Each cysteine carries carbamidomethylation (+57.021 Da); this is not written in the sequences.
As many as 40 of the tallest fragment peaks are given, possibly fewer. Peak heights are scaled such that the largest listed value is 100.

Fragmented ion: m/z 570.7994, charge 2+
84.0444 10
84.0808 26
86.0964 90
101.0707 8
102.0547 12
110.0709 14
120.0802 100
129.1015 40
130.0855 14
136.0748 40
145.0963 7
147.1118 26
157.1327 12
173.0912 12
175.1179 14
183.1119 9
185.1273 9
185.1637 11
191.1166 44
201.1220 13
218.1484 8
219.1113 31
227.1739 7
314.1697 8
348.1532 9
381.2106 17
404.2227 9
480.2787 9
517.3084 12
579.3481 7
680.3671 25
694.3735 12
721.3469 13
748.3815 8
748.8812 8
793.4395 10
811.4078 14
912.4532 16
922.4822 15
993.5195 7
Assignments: y1 +K (147.1118); y2 +A (218.1484); y3 +Y (381.2106); y4 +V (480.2787); y5 +V (579.3481); y6 +D (694.3735); y7 +V (793.4395); y8 +E (922.4822); y9 +A (993.5195); b2 +FA (219.1113); b3 +E (348.1532); y1-H2O (129.1015); y1-NH3 (130.0855); y2-NH3 (201.1220); a2 (191.1166); int VDV (314.1697); imm E-H2O (84.0444); imm K-NH3 (84.0808); imm E (102.0547); imm F (120.0802); imm Y (136.0748)
Sequence: FAEVDVVYAK
Assignment confidence: 99%
Modifications: none
Elemental formula: C54H81N11O16
Monoisotopic mass: 1139.5863 Da
Explained intensity: 61%
Backbone bonds with an ion: 9 of 9
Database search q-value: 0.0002
Measured neutral mass: 1139.584 Da
Order not fixed by the main ion series: none

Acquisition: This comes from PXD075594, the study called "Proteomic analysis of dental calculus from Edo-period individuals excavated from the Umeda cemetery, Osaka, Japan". Recorded for this sample: organism: Homo sapiens; material: dental calculus (archaeological). Digestion was done with trypsin. Spectra from Q Exactive Plus, fragmentation method HCD.